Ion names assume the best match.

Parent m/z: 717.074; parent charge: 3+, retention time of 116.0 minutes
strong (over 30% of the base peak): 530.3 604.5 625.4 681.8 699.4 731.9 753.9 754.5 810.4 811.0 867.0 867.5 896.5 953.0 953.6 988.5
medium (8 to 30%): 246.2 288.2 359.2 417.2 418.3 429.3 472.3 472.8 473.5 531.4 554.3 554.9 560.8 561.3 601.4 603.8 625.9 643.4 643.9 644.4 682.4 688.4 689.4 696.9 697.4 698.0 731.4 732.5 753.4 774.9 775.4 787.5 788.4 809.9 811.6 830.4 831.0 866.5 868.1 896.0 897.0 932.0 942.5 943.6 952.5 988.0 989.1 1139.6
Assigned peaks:
y2: 246.2
y3: 359.2
y4: 472.3
y5: 601.4
b8(2+): 625.4
b9(2+): 681.8
y6: 688.4
y6 13C: 689.4
b10(2+): 731.9
b11(2+): 774.9
y7: 787.5
y7 13C: 788.4
y15(2+): 866.5
b13(2+): 896.0
b14-H2O(2+): 943.6
b14(2+): 953.0
b15(2+): 988.5
Potential peptides:
#1 [+304.2071]-IPAYELEEIVSELLAR [0.90]
Mods: a TMTpro tag on the N-terminus | Molecular formula: C92[13C]7H162N20[15N]2O30 | Calculated mass: 2148.2003 Da | Bonds covered: 9 of 15 | Taxon: Streptomyces formicae | Precursor neutral mass: 2148.200 Da | Order not shown by the fragments: P2-E8

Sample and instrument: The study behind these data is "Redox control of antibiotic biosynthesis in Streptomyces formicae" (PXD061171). The sample was prepared from Streptomyces formicae. Recorded for this sample: material: whole-cell biomass; medium: SFM agar; time: 5 days growth. Proteins were cut into peptides with trypsin. The mass spectrometer used was Orbitrap Eclipse, with CID as the fragmentation method. Expect fragment mass errors of up to 0.5 m/z.